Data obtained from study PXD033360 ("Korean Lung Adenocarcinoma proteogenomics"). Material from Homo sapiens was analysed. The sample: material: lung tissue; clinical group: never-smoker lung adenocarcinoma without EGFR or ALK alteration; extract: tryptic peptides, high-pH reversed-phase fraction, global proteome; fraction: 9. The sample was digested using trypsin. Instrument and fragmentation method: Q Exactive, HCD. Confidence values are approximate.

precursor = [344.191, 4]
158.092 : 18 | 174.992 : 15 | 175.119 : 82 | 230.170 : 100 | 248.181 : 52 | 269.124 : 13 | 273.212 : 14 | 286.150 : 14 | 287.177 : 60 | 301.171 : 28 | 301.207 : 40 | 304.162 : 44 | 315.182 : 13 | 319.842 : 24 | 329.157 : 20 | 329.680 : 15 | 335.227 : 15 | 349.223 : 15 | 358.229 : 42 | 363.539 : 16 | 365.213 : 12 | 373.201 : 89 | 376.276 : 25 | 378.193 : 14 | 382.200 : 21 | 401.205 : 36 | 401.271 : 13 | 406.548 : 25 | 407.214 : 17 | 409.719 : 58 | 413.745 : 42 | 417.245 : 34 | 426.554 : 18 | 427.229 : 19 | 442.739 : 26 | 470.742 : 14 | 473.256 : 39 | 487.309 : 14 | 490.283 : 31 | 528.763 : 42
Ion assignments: y1-17 158.092, y1 175.119, tag ion 230.170, a1 273.212, y2-18 286.150, y4(2+) 287.177, y7(3+) 301.171, b1 301.207, y2 304.162, b4(2+) 315.182, b7(3+) 319.842, GDR internal 329.157, b2 358.229, y6(2+) 373.201, b6(2+) 401.205, y3 417.245, y7-17(2+) 442.739, b7-17(2+) 470.742, b3 473.256, y9-17(2+) 528.763
ID: [TMT6plex]-AGDRGDRLER
Assignment confidence: 99%
Theoretical neutral mass: 1372.7374 Da; Explained intensity: 63%; Cleavages seen: 8 of 9; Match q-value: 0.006; Source protein: Eukaryotic translation initiation factor 4 gamma 1 (EIF4G1, Q04637); Location: 1154-1163; Taxon: Homo sapiens; Precursor neutral mass: 1372.735 Da